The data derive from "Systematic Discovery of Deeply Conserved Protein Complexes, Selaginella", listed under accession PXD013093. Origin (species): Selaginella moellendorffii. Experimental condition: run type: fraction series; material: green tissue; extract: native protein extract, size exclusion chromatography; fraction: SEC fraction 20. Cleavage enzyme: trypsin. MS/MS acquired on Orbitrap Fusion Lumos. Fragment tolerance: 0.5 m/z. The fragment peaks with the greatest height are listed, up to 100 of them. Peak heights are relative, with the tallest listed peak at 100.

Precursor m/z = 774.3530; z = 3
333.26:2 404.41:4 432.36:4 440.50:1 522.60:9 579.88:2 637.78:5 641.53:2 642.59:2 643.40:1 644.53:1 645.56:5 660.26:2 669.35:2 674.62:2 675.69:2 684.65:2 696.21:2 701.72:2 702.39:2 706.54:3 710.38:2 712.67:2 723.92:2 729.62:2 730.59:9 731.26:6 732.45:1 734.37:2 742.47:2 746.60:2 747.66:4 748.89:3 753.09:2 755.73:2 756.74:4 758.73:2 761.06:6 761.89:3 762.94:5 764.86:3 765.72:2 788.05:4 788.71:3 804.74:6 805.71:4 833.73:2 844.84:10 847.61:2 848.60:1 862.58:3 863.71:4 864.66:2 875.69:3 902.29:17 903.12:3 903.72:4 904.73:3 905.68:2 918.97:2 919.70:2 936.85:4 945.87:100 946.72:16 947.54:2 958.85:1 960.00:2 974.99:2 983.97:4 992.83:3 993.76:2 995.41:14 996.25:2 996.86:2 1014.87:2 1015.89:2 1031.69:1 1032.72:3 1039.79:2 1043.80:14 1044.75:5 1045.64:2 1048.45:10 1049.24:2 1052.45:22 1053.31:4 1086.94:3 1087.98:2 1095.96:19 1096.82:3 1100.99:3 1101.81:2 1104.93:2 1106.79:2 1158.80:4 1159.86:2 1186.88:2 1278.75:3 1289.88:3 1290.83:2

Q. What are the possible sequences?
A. MSNVSDLDGLMDPAAYEEHVK (confidence 99%)

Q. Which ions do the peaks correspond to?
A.
y17^2 945.87
y19^2 1052.45
y20^2 1095.96
y16^2 902.29
y18^2 995.41
y9 1043.80
y15^2 844.84
y13^2 or b7-NH3 730.59
y9^2 522.60
y6 804.74
y11^2 645.56
y9 isotope 1044.75
b7 747.66
b4 432.36
y10 1158.80
y14^2 788.05
y6 isotope 805.71
y7 875.69
b8 862.58
b10 1032.72
y11 1289.88
b12 1278.75
b3 333.26
b7-H2O 729.62
b9 919.70
y10 isotope 1159.86
y11 isotope 1290.83

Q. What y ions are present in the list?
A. y6, y7, y9, y10, y11, y14, y15, y16, y17, y18, y19 and y20.

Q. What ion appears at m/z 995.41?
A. m/z: 995.41 | Ion: y18^2 | Description: the last 18 residues (VSDLDGLMDPAAYEEHVK), charge 2+